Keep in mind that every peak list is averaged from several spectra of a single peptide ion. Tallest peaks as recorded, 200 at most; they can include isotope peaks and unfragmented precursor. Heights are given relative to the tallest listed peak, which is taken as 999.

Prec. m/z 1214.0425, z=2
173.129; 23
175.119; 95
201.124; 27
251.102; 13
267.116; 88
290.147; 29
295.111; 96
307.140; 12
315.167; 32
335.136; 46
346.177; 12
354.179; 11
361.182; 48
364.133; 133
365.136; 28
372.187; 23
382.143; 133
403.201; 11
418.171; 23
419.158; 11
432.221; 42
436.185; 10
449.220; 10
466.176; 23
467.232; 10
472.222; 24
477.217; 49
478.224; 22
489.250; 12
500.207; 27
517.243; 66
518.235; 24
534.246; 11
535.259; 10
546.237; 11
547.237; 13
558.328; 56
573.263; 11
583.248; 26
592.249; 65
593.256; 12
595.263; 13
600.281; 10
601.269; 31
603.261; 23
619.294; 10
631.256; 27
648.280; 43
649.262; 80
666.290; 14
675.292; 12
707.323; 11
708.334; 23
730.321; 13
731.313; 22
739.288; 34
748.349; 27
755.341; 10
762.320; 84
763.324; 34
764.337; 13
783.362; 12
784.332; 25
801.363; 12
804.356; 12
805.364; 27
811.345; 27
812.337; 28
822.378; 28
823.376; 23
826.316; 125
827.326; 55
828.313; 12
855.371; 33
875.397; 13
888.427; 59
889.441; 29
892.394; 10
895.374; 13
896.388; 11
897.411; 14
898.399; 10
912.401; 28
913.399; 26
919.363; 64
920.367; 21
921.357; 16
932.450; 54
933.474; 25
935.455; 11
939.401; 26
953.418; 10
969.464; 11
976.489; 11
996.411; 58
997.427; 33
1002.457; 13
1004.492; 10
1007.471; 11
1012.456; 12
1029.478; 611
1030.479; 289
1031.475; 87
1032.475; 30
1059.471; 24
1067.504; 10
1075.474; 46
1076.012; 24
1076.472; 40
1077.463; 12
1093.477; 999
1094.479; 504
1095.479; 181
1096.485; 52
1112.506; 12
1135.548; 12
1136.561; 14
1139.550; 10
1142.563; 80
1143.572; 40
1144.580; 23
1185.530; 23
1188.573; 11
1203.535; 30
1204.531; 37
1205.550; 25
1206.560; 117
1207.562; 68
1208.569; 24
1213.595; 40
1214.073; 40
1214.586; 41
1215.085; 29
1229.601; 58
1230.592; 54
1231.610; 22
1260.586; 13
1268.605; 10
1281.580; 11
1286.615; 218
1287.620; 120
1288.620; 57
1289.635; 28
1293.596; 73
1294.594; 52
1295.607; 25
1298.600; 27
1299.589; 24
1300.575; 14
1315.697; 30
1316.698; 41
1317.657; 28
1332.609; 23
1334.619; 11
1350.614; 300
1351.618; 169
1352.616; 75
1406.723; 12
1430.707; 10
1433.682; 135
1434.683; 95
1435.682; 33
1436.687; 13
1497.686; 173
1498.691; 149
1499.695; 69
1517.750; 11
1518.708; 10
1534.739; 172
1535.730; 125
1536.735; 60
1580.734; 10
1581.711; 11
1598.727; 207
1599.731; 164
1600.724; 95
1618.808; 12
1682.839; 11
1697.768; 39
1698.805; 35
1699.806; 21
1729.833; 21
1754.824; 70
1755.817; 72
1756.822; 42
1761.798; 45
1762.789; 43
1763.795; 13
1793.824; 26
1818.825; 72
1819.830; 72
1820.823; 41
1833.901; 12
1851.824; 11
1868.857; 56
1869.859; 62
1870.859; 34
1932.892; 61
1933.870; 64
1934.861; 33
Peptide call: MYSINGYTFGSLPGLSM(ox)C(cam)AADR (confidence 0.99)
PTMs: oxidation on M17 and carbamidomethylation on C18
Molecular formula: C104H159N27O34S3
Calculated mass: 2426.0705 Da
Share of listed intensity explained: 79%
Source protein: Ceruloplasmin (Cp, Q61147)
Location: 258-279
Organism: Mus musculus
Residues whose order the peaks leave open: M1-Y2, I4-N5
Labelled peaks: 175.119 is y1+, 290.147 is y2+, 361.182 is y3+, 432.221 is y4+, 592.249 is y5+, 739.288 is y6+, 826.316 is y7+, 939.401 is y8+, 996.411 is y9+, 1093.477 is y10+, 1206.560 is y11+, 1293.596 is y12+, 1350.614 is y13+, 1497.686 is y14+, 1598.727 is y15+, 1761.798 is y16+, 1818.825 is y17+, 295.111 is b2+, 382.143 is b3+, 666.290 is b6+, 1334.619 is b12+, 675.292 is y6-CH4SO+, 762.320 is y7-CH4SO+, 875.397 is y8-CH4SO+, 1029.478 is y10-CH4SO+, 1075.474 is y10-H2O+, 1142.563 is y11-CH4SO+, 595.263 is y11-NH3++, 1229.601 is y12-CH4SO+, 1286.615 is y13-CH4SO+, 1332.609 is y13-H2O+, 1433.682 is y14-CH4SO+, 1534.739 is y15-CH4SO+, 1580.734 is y15-H2O+, 1581.711 is y15-NH3+, 1754.824 is y17-CH4SO+, 1868.857 is y18-CH4SO+, 364.133 is b3-H2O+, 477.217 is b4-H2O+, 648.280 is b6-H2O+, 649.262 is b6-NH3+, 811.345 is b7-H2O+, 812.337 is b7-NH3+, 912.401 is b8-H2O+, 1059.471 is b9-H2O+, 267.116 is a2+, 173.129 is int. SI-CO, 201.124 is int. SI, 251.102 is int. YS, 315.167 is int. SIN, 335.136 is int. NGY, 372.187 is int. SING, 436.185 is int. NGYT, 478.224 is int. YSIN, 365.136 is b3-H2O+ M+1, 593.256 is y5+ M+1, 763.324 is y7-CH4SO+ M+1, 764.337 is y7-CH4SO+ M+2, 827.326 is y7+ M+1, 913.399 is b8-H2O+ M+1, 997.427 is y9+ M+1, 1030.479 is y10-CH4SO+ M+1, 1031.475 is y10-CH4SO+ M+2, 1032.475 is y10-CH4SO+ M+3, 1076.472 is y10-H2O+ M+1, 1077.463 is y10-H2O+ M+2, 1094.479 is y10+ M+1, 1095.479 is y10+ M+2, 1096.485 is y10+ M+3, 1143.572 is y11-CH4SO+ M+1, 1144.580 is y11-CH4SO+ M+2, 1207.562 is y11+ M+1, 1208.569 is y11+ M+2, 1230.592 is y12-CH4SO+ M+1, 1231.610 is y12-CH4SO+ M+2, 1287.620 is y13-CH4SO+ M+1, 1288.620 is y13-CH4SO+ M+2, 1289.635 is y13-CH4SO+ M+3, 1294.594 is y12+ M+1, 1295.607 is y12+ M+2, 1351.618 is y13+ M+1, 1352.616 is y13+ M+2, 1434.683 is y14-CH4SO+ M+1, 1435.682 is y14-CH4SO+ M+2, 1436.687 is y14-CH4SO+ M+3, 1498.691 is y14+ M+1, 1499.695 is y14+ M+2, 1535.730 is y15-CH4SO+ M+1, 1536.735 is y15-CH4SO+ M+2, 1599.731 is y15+ M+1, 1600.724 is y15+ M+2, 1755.817 is y17-CH4SO+ M+1, 1756.822 is y17-CH4SO+ M+2, 1762.789 is y16+ M+1, 1763.795 is y16+ M+2, 1819.830 is y17+ M+1, 1820.823 is y17+ M+2, 1869.859 is y18-CH4SO+ M+1, 1870.859 is y18-CH4SO+ M+2

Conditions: The sample analysed here came from Mus musculus. Peptides were fragmented with HCD.